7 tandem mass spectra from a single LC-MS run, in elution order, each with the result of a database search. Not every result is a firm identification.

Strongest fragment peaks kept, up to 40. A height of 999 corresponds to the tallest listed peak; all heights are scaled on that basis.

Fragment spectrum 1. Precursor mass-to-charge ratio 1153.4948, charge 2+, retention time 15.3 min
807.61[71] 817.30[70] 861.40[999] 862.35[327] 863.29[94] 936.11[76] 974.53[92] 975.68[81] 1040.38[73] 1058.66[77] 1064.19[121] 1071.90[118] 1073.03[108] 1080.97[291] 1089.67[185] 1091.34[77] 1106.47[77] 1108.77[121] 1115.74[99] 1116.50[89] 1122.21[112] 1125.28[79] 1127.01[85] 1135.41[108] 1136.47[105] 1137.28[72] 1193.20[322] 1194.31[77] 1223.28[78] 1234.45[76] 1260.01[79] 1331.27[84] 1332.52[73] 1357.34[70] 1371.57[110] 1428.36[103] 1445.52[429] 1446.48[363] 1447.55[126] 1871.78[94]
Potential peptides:
  KYRNPSN[Deamidated]C[Carbamidomethyl]YGEESNAVC[Carbamidomethyl]EK (65%)
Annotated peaks:
* 861.40 = b7
* 1445.52 = y12
* 1446.48 = y12 13C
* 862.35 = b7 13C
* 1089.67 = y18²⁺
* 1122.21 = y10
* 1428.36 = y12-NH3

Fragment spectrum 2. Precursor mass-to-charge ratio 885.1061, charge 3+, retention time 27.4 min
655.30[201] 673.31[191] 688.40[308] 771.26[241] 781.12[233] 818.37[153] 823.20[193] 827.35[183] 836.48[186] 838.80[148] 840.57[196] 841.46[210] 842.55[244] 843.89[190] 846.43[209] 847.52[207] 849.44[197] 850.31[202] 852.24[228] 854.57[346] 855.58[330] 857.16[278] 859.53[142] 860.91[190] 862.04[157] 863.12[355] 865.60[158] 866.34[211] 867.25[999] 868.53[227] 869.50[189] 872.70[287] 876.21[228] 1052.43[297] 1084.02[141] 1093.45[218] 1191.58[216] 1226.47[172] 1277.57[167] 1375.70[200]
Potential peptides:
  VHQSVATEGPSPSPSPSLSSTQSAVSK isolated at M+1 (30%)
Annotated peaks:
* 688.40 = y14²⁺
* 872.70 = y18²⁺
* 852.24 = b8
* 1093.45 = b11
* 1191.58 = y12
* 1375.70 = y14
* 1277.57 = b13

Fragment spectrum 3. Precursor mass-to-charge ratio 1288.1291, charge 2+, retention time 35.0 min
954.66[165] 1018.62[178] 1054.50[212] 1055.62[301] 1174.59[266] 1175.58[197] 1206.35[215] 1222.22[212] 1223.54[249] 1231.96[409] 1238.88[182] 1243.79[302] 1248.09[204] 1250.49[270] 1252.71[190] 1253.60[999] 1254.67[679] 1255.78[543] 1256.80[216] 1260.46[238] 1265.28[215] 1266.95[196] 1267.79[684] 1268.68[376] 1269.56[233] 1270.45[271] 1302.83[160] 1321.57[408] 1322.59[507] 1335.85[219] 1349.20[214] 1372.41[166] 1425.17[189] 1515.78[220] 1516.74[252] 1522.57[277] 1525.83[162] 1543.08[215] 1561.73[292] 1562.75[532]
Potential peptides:
  SHVEDGDVAGSPAVPPAEQDPMKLK isolated at M+1 (60%)
Annotated peaks:
* 1253.60 = y11
* 1254.67 = y11 13C
* 1321.57 = b14
* 1516.74 = b16 13C
* 1515.78 = b16
* 1054.50 = b11

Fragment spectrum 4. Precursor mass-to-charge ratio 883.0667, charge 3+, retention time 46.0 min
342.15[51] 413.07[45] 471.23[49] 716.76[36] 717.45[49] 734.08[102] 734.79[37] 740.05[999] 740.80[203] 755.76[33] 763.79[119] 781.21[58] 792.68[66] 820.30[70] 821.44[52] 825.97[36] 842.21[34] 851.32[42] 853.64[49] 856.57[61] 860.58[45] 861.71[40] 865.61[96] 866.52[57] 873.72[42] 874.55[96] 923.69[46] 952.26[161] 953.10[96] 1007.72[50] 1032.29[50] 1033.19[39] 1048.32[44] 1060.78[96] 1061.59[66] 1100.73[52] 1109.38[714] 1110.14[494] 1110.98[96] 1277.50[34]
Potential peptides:
  C[Pyro-carbamidomethyl]ESAPGC[Carbamidomethyl]GVWQRPMIDNPNYKGK (70%)
Annotated peaks:
* 740.05 = y19³⁺
* 1109.38 = y19²⁺
* 952.26 = y16²⁺
* 763.79 = y20³⁺
* 1060.78 = y18²⁺
* 820.30 = y7
* 781.21 = y13²⁺
* 342.15 = b3-H2O
* 1032.29 = y17²⁺
* 923.69 = y15²⁺
* 413.07 = b4-H2O
* 734.79 = b13²⁺
* 716.76 = y12²⁺

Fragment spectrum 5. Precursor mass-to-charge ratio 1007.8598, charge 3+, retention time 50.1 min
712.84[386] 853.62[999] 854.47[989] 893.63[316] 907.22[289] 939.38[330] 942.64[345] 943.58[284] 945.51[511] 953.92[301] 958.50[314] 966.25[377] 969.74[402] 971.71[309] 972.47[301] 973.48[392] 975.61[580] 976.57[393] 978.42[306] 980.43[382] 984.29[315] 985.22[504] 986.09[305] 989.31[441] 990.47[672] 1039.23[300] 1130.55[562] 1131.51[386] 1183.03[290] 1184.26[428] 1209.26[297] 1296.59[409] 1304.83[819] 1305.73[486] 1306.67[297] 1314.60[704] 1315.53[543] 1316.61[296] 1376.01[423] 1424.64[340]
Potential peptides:
  LRPQSVQSSFPSPPSPSSDVQLTTLAHR isolated at M+2 (60%)
Annotated peaks:
* 853.62 = y16²⁺
* 1314.60 = b12
* 1130.55 = b10
* 1315.53 = b12 13C
* 945.51 = y18²⁺
* 1376.01 = y26²⁺
* 969.74 = y27³⁺
* 1131.51 = b10 13C
* 1424.64 = y13
* 939.38 = y8

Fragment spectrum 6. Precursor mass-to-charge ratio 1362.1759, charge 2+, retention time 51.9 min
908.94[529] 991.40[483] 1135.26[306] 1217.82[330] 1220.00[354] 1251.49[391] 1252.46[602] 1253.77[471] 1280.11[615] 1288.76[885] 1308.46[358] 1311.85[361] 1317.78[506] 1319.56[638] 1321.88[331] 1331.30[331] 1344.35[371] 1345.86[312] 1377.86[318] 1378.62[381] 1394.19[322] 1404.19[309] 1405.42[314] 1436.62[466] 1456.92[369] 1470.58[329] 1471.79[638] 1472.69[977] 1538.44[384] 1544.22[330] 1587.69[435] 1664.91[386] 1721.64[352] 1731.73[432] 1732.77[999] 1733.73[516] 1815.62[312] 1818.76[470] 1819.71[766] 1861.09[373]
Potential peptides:
  SYKGGPGSAVSPYPSFNVSSDVAALHK isolated at M+1 (50%)
Annotated peaks:
* 1471.79 = y14
* 991.40 = b11
* 1818.76 = y17
* 1731.73 = y16
* 1251.49 = b13

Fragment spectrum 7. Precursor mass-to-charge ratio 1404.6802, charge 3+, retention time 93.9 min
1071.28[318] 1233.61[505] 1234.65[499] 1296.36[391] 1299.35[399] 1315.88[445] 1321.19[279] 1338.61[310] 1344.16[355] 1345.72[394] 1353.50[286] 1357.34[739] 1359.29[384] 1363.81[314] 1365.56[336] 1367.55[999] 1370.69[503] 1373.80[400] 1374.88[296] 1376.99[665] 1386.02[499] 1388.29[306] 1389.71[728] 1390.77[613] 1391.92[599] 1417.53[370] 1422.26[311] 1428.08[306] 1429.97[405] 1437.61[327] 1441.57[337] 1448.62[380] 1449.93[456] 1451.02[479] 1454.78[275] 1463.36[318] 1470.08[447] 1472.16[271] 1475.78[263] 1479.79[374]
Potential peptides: none found

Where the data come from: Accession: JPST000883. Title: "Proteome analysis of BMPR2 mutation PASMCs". The sample was sourced from Mus musculus. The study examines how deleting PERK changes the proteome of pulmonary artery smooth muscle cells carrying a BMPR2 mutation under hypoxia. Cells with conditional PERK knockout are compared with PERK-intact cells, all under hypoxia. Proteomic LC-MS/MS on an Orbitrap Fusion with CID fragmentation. Conditions of this sample: material: pulmonary artery smooth muscle cells; genotype: BMPR2 mutant, PERK conditional knockout; treatment: hypoxia. Proteins were proteolysed with trypsin. Spectra were acquired on Orbitrap Fusion ETD. Fragments were measured at unit resolution, so match them within 0.5 m/z.